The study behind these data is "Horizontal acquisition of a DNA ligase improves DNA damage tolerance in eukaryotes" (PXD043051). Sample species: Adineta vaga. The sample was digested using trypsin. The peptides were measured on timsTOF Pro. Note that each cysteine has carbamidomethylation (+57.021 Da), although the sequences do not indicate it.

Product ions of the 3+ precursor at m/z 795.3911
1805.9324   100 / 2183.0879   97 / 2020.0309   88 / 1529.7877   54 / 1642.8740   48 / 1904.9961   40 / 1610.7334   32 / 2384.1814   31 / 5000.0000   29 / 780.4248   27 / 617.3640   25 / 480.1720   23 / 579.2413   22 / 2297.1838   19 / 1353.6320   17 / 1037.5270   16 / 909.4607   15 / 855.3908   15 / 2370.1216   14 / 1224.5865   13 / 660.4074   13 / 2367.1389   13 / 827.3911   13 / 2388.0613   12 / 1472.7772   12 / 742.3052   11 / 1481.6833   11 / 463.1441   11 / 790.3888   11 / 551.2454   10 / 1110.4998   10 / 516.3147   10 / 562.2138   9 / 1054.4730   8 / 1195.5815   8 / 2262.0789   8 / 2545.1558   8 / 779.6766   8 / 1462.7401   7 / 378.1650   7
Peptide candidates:
1. SNYDVYIGRPSDWGNPFVIGK - 90%
Calculated mass: 2383.1597 Da | Intensity explained: 69% | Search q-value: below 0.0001 | Neutral mass: 2383.151 Da
Fragment assignments:
| m/z | ion |
|---|---|
| 378.1650 | int(YDV) |
| 463.1441 | b4-NH3 |
| 480.1720 | b4 |
| 551.2454 | a5 |
| 562.2138 | b5-NH3 |
| 579.2413 | b5 |
| 660.4074 | y6 |
| 742.3052 | b6 |
| 827.3911 | a7 |
| 855.3908 | b7 |
| 1472.7772 | y13 |
| 1529.7877 | y14 |
| 1610.7334 | b14 |
| 1642.8740 | y15 |
| 1805.9324 | y16 |
| 1904.9961 | y17 |
| 2020.0309 | y18 |
| 2183.0879 | y19 |
| 2384.1814 | precursor |